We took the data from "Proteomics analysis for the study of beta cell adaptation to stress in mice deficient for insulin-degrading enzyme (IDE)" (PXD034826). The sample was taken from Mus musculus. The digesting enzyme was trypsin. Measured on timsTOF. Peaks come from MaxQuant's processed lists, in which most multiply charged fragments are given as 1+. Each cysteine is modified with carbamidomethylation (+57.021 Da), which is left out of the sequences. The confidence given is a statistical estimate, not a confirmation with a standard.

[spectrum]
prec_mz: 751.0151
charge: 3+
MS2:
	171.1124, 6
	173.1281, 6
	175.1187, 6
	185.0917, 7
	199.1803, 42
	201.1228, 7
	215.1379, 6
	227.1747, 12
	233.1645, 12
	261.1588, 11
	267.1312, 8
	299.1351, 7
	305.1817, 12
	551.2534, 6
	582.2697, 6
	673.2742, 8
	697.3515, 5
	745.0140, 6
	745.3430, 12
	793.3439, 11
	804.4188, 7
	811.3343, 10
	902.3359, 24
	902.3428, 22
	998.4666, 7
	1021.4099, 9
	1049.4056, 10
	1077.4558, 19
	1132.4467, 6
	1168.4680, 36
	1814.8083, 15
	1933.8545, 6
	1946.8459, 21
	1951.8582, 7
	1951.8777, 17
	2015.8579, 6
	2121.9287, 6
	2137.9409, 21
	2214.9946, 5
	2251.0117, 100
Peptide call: LGEHNINVLEGNEQFVDSAK with a calcium ion in place of two protons (+37.947 Da) (unlocalised) (confidence 40%)
Fragment ions: b2 = 171.1124, y2-NH3 = 201.1228, y3 = 305.1817, b5 = 551.2534, prec-H2O+++ = 745.0140, prec-NH3+++ = 745.3430, b14++ = 793.3439, y16 = 1814.8083, y17-H2O = 1933.8545, b17 = 1946.8459, y17 = 1951.8777, b18-H2O = 2015.8579, y19 = 2137.9409, prec = 2251.0117